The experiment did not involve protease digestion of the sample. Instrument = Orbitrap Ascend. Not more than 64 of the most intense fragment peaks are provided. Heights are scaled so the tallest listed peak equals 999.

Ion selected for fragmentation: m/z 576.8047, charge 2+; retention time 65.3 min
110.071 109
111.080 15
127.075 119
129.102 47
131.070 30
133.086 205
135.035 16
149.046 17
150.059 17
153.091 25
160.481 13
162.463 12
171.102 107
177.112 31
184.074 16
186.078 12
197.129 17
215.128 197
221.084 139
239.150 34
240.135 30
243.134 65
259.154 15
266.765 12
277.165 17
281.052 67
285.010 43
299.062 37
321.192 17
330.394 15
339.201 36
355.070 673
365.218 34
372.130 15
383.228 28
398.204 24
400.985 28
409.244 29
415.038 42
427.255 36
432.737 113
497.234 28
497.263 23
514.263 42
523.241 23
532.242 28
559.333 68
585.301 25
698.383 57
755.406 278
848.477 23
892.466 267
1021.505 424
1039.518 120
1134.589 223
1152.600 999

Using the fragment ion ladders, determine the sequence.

Converting the precursor at m/z 576.8047 (2+) to neutral mass gives 1151.595 Da.

The b series is read from the N-terminus and starts from a proton (1.007):
b 514.263: +513.256 = an open gap
b 585.301: +71.038 = A
b 698.383: +113.082 = L/I
b 755.406: +57.023 = G
b 892.466: +137.060 = H
b 1021.505: +129.039 = E
End of the b ladder to MH+ - H2O: 113.09 = L/I

These singly charged ions give only part of the sequence: [513.256 Da]ALGHEL. Leu and Ile weigh the same, so both are written L.

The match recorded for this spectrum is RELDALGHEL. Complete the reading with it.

RELD accounts for the 513.256 gap (calc. 513.255).
The peptide's calculated mass is 1151.593 Da.

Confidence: very high
Ions assigned: p (1152.600), b9 (1021.505), b7 (755.406), b8 (892.466), imm. H (110.071), y2-18 (243.134), b6 (698.383), b4 (514.263), b4-17 (497.234), b5 (585.301), y3 (398.204)